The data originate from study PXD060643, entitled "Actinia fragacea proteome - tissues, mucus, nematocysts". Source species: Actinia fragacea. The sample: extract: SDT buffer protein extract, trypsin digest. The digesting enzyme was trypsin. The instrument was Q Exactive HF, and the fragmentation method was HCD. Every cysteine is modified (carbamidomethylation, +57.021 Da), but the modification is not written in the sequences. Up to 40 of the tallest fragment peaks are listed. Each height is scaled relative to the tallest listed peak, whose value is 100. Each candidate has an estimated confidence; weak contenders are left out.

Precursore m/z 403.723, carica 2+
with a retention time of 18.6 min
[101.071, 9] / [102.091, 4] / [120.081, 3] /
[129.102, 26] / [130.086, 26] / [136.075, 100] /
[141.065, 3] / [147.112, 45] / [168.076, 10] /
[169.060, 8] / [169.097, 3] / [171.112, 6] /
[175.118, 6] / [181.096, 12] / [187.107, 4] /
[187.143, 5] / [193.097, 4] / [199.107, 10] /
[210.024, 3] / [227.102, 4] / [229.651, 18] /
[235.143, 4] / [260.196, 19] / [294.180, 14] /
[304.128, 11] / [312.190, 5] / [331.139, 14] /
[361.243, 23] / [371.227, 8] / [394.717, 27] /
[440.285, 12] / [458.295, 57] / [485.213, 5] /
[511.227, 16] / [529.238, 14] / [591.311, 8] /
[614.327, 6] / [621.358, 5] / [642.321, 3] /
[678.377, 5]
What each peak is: 147.112: y1 +K | 260.196: y2 +I | 361.243: y3 +T | 458.295: y4 +P | 229.651: y4^2 | 621.358: y5 +Y | 678.377: y6 +G | 129.102: y1-H2O | 130.086: y1-NH3 | 440.285: y4-H2O | 168.076: b2-H2O | 169.060: b2-NH3 | 331.139: b3-H2O | 529.238: b5-H2O | 642.321: b6-H2O | 101.071: a1 | 394.717: prec-H2O^2 | 171.112: int. PT-CO | 181.096: int. PT-H2O | 199.107: int. PT | 294.180: int. PTI-H2O | 312.190: int. PTI | 136.075: Y immonium
Leading candidate: QGYPTIK - low, 50%; or QGYPTLK - low, 50%
The I/L forms fit the peaks equally well.
Observed mass: 805.431 Da